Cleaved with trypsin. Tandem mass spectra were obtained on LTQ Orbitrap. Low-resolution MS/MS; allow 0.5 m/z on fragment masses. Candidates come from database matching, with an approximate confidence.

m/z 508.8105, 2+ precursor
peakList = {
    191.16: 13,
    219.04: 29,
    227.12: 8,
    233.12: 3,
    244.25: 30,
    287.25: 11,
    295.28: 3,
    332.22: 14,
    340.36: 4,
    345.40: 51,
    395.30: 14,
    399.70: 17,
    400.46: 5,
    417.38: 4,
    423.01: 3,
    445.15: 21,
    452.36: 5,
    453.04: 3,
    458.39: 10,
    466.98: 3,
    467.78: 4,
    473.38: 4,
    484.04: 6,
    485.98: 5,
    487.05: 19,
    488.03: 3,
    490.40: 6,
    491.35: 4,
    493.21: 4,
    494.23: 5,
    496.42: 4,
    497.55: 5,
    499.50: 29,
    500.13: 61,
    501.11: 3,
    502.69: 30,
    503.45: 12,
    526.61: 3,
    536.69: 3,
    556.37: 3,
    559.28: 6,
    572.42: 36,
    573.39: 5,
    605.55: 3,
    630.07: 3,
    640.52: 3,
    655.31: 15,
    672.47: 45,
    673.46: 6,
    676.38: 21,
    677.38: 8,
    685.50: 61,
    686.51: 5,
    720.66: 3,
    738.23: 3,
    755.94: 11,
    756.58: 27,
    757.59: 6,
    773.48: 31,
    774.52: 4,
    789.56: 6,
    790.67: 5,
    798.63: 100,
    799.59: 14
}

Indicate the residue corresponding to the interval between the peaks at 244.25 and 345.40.
Between the peaks lies a gap of 101.15, matching threonine (T), for which the residue mass is 101.05.

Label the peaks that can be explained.
  798.63 y(7)
  500.13 precursor-H2O(2+)
  685.50 y(6)
  345.40 y(3)
  672.47 b(6)
  572.42 y(5)
  773.48 b(7)
  244.25 y(2)
  219.04 b(2)
  756.58 b(7)-NH3
  332.22 b(3)
  799.59 y(7) 13C
  191.16 a(2)
  458.39 y(4)
  757.59 b(7)-NH3 13C
  673.46 b(6) 13C
  573.39 y(5) 13C
  686.51 y(6) 13C
  473.38 y(8)(2+)
  417.38 a(4)
  774.52 b(7) 13C

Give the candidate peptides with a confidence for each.
AFLINLTPK, firm, 99%

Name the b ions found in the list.
b2, b3, b6 and b7.

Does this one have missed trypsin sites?
None present.

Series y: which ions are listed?
y2, y3, y4, y5, y6, y7 and y8.

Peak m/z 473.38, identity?
Ion y(8)(2+) is the peak at m/z 473.38: the last 8 residues (FLINLTPK), charge 2+.